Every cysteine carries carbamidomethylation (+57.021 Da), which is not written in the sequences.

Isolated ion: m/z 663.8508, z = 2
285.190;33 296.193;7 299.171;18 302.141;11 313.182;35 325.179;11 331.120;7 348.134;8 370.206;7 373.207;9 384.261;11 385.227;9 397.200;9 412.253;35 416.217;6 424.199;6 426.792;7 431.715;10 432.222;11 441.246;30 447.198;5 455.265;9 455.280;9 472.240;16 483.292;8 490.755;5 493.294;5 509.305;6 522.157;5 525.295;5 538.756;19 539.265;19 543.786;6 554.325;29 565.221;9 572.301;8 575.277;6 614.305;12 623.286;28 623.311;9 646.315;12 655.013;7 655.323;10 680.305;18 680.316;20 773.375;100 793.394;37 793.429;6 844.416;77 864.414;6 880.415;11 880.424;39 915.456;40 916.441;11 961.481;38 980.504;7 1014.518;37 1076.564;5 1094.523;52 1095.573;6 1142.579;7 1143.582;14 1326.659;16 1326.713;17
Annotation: y5 (575.277), y7 +PT (773.375), y8 +A (844.416), y9 +A (915.456), y10 +V (1014.518), y12 +GA (1142.579), b4 (313.182), b5 +V (412.253), b6 +A (483.292), b7 +A (554.325), a4 (285.190), a5 (384.261), internal-GAVA (299.171)
Rank 1: AIGAVAAPTDVADR
Reliability: fairly high, 90%
Runners-up: none close
Calculated mass: 1325.6939 Da; Mass error: -5.2 ppm; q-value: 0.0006; Protein match: Short chain dehydrogenase (CCNA_03799, A0A0H3CG21); Residues the ladder does not order: A1-I2, G3-A4, P8-T9, D10-R14

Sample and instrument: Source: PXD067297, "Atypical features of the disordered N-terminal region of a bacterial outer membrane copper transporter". This sample is of Caulobacter vibrioides NA1000 origin. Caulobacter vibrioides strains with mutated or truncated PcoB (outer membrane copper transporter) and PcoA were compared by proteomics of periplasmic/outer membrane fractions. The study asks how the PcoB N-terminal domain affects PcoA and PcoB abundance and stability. Conditions of this sample: strain: NA1000; medium: PYE. Digestion was done with trypsin. The instrument was timsTOF Pro.